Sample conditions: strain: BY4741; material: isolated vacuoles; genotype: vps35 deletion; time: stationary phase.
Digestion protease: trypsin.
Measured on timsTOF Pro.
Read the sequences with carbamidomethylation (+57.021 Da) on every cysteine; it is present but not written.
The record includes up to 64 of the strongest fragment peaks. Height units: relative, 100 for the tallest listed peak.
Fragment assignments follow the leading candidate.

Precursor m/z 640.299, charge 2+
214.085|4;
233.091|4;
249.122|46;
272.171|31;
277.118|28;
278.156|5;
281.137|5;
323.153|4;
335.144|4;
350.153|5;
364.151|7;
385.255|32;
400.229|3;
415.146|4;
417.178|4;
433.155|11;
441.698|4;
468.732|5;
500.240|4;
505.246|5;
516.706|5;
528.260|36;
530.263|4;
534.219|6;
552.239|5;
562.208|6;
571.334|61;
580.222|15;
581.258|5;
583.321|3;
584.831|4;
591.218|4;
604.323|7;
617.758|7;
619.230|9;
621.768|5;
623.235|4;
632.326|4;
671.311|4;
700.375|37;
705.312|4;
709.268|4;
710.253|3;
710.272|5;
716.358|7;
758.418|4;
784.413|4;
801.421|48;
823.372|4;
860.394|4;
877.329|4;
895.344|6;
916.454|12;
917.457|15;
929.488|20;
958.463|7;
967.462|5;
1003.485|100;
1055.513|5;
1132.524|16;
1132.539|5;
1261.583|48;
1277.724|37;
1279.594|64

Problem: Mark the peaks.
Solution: 272.171 y2 +PR; 385.255 y3 +I; 571.334 y4 +W; 700.375 y5 +E; 801.421 y6 +T; 916.454 y7 +D; 1003.485 y8 +S; 1132.524 y9 +E; 277.118 b2 +FE; 364.151 b3 +S; 580.222 b5 +DT; 709.268 b6 +E; 895.344 b7 +W; 562.208 b5-H2O; 877.329 b7-H2O; 249.122 a2; 1279.594 prec; 417.178 internal TEW; 433.155 internal ESDT; 530.263 internal TEWI

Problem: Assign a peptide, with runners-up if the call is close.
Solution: FESDTEWIPR
Match probability: 99%
Other contenders: -

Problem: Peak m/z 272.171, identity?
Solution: The ion observed at m/z 272.171 is y2. It represents the last 2 residues (PR), charge 1+.

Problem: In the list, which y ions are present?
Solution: y2, y3, y4, y5, y6, y7, y8 and y9.